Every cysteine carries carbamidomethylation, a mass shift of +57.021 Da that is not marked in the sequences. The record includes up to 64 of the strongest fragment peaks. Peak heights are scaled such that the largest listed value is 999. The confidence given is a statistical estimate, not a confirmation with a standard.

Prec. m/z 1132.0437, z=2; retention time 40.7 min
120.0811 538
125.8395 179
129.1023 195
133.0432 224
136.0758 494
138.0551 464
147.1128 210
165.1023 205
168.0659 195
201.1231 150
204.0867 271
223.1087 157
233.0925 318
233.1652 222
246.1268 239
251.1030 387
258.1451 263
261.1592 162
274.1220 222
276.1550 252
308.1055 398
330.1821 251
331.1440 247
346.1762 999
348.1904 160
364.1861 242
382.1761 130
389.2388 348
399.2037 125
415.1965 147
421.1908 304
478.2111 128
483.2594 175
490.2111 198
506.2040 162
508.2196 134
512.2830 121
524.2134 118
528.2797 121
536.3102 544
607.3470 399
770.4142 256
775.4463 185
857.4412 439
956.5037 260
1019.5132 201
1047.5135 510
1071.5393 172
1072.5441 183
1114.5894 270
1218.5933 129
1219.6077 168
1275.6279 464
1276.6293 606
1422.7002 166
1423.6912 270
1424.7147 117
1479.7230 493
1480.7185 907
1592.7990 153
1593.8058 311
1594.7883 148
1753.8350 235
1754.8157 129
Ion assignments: 147.1128 [y1 +K]; 276.1550 [y2 +E]; 389.2388 [y3 +L]; 536.3102 [y4 +F]; 607.3470 [y5 +A]; 770.4142 [y6 +Y]; 857.4412 [y7 +S]; 956.5037 [y8 +V]; 1071.5393 [y9 +D]; 1218.5933 [y10 +F]; 1275.6279 [y11 +G]; 1422.7002 [y12 +F]; 1479.7230 [y13 +G]; 1592.7990 [y14 +L]; 251.1030 [b2 +YS]; 364.1861 [b3 +L]; 129.1023 [y1-H2O]; 258.1451 [y2-H2O]; 233.0925 [b2-H2O]; 346.1762 [b3-H2O]; 223.1087 [a2]; 201.1231 [int SL]; 233.1652 [int LF-CO]; 246.1268 [int CL-CO]; 261.1592 [int LF]; 274.1220 [int CL]; 308.1055 [int FC]; 330.1821 [int SLF-H2O]; 331.1440 [int CLG]; 348.1904 [int SLF]; 382.1761 [int YAF]; 421.1908 [int LFC]; 478.2111 [int FCLG]; 508.2196 [int SLFC]; 120.0811 [imm(F)]; 133.0432 [imm(C(cam))]; 136.0758 [imm(Y)]; 1072.5441 [y9 M+1]; 1276.6293 [y11 M+1]; 1423.6912 [y12 M+1]
Assignment: YSLFCLGFGFDVSYAFLEK
Probability: 99%
Modified residues: only the fixed ones; Calculated monoisotopic mass: 2262.0707 Da; Precursor error: +0.9 ppm; Matched intensity: 68%; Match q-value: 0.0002; From protein: Inter-alpha-trypsin inhibitor heavy chain H4 (ITIH4, Q14624); Position in protein: 410-428; Residues whose order the peaks leave open: Y1-S2, F4-C5

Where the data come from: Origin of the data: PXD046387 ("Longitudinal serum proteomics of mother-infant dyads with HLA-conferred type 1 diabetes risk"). Sampled organism(s): Homo sapiens. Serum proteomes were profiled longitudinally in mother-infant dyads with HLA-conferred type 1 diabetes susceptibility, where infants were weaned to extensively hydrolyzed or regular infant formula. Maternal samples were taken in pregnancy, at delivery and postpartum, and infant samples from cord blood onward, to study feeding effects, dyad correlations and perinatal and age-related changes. For digestion, trypsin was used. Tandem mass spectra were obtained on Q Exactive HF by means of HCD fragmentation.